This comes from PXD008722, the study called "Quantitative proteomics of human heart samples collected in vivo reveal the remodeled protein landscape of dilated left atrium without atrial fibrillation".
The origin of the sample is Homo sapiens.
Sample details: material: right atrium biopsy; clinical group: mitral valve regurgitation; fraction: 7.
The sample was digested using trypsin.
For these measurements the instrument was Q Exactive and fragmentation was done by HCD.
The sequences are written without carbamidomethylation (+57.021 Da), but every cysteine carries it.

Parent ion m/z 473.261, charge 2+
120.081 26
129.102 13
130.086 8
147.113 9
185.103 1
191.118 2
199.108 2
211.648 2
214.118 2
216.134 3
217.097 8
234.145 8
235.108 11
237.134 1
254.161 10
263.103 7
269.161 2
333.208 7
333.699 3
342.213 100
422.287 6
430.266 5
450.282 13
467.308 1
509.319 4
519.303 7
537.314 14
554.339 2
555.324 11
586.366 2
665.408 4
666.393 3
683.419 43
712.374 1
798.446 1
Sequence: FDPRPVSK
Match confidence: 0.99
Mods: none | Monoisotopic mass: 944.5080 Da | Share of listed intensity explained: 83% | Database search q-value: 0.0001 | Measured neutral mass: 944.507 Da
Annotated peaks:
120.081 26 immonium F
129.102 13 y1-H2O
130.086 8 y1-NH3
147.113 9 y1
185.103 1 n/a
191.118 2 n/a
199.108 2 n/a
211.648 2 n/a
214.118 2 n/a
216.134 3 y2-H2O
217.097 8 n/a
234.145 8 y2
235.108 11 a2
237.134 1 n/a
254.161 10 internal PR
263.103 7 b2
269.161 2 n/a
333.208 7 n/a
333.699 3 y6-NH3++
342.213 100 y6++
422.287 6 n/a
430.266 5 y4
450.282 13 internal PRPV
467.308 1 n/a
509.319 4 n/a
519.303 7 n/a
537.314 14 internal PRPVS
554.339 2 n/a
555.324 11 n/a
586.366 2 y5
665.408 4 y6-H2O
666.393 3 y6-NH3
683.419 43 y6
712.374 1 b6
798.446 1 y7